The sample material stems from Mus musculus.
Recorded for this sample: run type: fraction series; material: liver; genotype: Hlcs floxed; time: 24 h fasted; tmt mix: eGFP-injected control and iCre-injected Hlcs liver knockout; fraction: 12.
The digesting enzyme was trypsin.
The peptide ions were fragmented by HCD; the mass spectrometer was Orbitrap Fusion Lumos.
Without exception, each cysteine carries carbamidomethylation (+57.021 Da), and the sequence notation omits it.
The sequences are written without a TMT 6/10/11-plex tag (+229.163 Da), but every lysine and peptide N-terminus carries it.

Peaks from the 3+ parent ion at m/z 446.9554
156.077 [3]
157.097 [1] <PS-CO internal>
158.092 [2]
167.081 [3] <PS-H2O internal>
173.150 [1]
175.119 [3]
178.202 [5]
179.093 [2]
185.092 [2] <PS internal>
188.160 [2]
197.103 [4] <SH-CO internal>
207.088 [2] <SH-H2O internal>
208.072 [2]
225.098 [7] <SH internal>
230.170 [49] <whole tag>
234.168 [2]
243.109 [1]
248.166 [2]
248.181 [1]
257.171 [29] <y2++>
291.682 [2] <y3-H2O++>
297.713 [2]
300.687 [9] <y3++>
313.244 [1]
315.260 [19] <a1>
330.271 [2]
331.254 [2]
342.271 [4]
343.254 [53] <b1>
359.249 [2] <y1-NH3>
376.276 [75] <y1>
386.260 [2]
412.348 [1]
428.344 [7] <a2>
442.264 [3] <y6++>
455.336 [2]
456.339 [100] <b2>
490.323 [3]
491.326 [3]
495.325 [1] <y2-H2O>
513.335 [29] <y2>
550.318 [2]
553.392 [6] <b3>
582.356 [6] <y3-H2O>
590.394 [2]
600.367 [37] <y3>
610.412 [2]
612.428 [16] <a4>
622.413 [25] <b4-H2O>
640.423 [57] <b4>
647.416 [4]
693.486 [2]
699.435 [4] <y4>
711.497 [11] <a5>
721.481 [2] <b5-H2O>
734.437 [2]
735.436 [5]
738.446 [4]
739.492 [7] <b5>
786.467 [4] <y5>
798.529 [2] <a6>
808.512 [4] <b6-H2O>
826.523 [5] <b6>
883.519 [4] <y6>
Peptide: ILPSVSHK
Match probability: 90%
Molecular formula: C56[13C]8H109N13[15N]2O15
Calculated mass: 1337.8437 Da
Backbone bonds with an ion: 7 of 7
Residues whose order the peaks leave open: none